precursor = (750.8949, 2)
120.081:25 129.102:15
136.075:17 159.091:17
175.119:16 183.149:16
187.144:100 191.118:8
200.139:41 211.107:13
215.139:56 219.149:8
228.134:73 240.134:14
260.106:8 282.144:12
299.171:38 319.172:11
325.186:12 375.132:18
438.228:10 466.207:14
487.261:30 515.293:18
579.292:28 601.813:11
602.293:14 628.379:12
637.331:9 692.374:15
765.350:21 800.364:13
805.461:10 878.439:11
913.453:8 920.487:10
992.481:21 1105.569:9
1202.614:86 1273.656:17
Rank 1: NLAPLNLYDSPQR
Probability correct: 99%
PTMs: none; Molecular formula: C66H105N19O21; Calculated mass: 1499.7732 Da; Mass error: +1.3 ppm; Bonds covered: 9 of 12; Precursor neutral mass: 1499.775 Da
Interpreted peaks:
y1 +R 175.119
y4 +SPQ 487.261
y5 +D 602.293
y6 +Y 765.350
y7 +L 878.439
y8 +N 992.481
y9 +L 1105.569
y10 +P 1202.614
y10²⁺ 601.813
y11 +A 1273.656
y11²⁺ 637.331
b2 +NL 228.134
b3 +A 299.171
b2-NH3 211.107
b3-NH3 282.144
a2 200.139
PLN internal 325.186
immonium Y 136.075

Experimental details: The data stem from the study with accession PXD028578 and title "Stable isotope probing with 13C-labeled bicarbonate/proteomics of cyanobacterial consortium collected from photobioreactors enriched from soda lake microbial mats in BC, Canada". The specimen is from Phormidium sp. OSCR. Conditions of this sample: material: cell pellet; treatment: 13C-bicarbonate (2% 13C); setting: stirred photobioreactor, 16:8 h light:dark. Digested with trypsin. Instrument: Q Exactive; fragmentation: HCD.